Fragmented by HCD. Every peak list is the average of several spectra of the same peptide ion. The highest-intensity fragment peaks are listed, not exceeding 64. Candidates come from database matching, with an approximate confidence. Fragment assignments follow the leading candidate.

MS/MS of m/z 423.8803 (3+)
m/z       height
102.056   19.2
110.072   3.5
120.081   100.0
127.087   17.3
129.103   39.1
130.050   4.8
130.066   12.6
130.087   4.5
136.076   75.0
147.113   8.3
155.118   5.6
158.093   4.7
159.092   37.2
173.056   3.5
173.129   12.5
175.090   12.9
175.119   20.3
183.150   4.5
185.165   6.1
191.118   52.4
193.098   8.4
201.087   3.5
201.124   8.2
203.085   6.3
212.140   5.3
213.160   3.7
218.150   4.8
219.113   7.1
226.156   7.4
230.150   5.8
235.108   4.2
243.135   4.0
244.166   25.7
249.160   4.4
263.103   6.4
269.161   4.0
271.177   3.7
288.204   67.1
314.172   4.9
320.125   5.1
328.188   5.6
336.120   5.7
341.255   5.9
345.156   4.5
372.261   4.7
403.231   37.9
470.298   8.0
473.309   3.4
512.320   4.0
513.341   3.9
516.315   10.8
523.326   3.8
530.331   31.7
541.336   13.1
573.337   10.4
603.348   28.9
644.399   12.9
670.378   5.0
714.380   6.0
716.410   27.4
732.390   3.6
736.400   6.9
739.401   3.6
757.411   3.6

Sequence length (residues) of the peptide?
11 amino acid residues.

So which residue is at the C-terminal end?
Lysine, symbol K.

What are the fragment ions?
147.113  y1 +K
244.166  y2 +P
372.261  y3 +K
473.309  y4 +T
530.331  y5 +G
716.410  y6 +W
219.113  b2 +AF
129.103  y1-18
130.087  y1-17
226.156  y2-18
512.320  y5-18
191.118  a2
173.056  internal DG
212.140  internal TK-18
230.150  internal TK
235.108  internal FD-28
263.103  internal FD
320.125  internal FDG
336.120  internal DGY
345.156  internal WGT
120.081  imm(F)
136.076  imm(Y)
159.092  imm(W)

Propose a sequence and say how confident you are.
AFDGYWGTKPK (almost certain)

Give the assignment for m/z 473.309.
The m/z 473.309 peak is y4, meaning the last 4 residues (TKPK), charge 1+.

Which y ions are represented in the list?
y1, y2, y3, y4, y5 and y6.

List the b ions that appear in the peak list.
b2.